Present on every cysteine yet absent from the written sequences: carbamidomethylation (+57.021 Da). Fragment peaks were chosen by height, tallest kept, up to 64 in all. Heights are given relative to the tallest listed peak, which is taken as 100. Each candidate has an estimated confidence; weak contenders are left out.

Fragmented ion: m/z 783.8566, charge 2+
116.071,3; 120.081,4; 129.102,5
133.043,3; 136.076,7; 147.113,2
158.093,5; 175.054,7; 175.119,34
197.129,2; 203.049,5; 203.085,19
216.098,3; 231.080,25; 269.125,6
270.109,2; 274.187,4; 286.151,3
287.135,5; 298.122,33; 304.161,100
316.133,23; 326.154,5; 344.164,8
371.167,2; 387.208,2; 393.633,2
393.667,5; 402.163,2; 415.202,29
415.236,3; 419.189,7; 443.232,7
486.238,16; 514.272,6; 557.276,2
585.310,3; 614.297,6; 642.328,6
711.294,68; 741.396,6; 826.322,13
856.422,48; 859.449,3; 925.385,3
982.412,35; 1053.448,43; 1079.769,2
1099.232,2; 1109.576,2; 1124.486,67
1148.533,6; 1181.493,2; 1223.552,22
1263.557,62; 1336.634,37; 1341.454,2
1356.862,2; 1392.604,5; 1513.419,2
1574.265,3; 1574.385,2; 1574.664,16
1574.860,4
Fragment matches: 175.119 -> y1+ +R, 304.161 -> y2+ +E, 419.189 -> y3+ +D, 711.294 -> y5+ +YE, 826.322 -> y6+ +D, 925.385 -> y7+ +V, 982.412 -> y8+ +G, 1053.448 -> y9+ +A, 1124.486 -> y10+ +A, 1223.552 -> y11+ +V, 1336.634 -> y12+ +L, 231.080 -> b2+ +M[Oxidation]T[Dehydrated], 344.164 -> b3+ +L, 443.232 -> b4+ +V, 514.272 -> b5+ +A, 585.310 -> b6+ +A, 642.328 -> b7+ +G, 741.396 -> b8+ +V, 856.422 -> b9+ +D, 1148.533 -> b11+ +YE, 1263.557 -> b12+ +D, 1392.604 -> b13+ +E, 158.093 -> y1-NH3+, 286.151 -> y2-H2O+, 287.135 -> y2-NH3+, 402.163 -> y3-NH3+, 326.154 -> b3-H2O+, 203.085 -> a2+, 415.236 -> a4+, 197.129 -> int T[Dehydrated]L, 136.076 -> Imm-Y
Peptide call: M[Oxidation]T[Dehydrated]LVAAGVDYEDER
Probability correct: 0.90
Alternatives: nothing close
Modified residues: oxidation on M1 and dehydration on T2
Theoretical neutral mass: 1565.7032 Da
Explained intensity: 76%
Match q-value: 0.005

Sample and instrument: Sample species: Schistosoma mansoni. Digested with trypsin.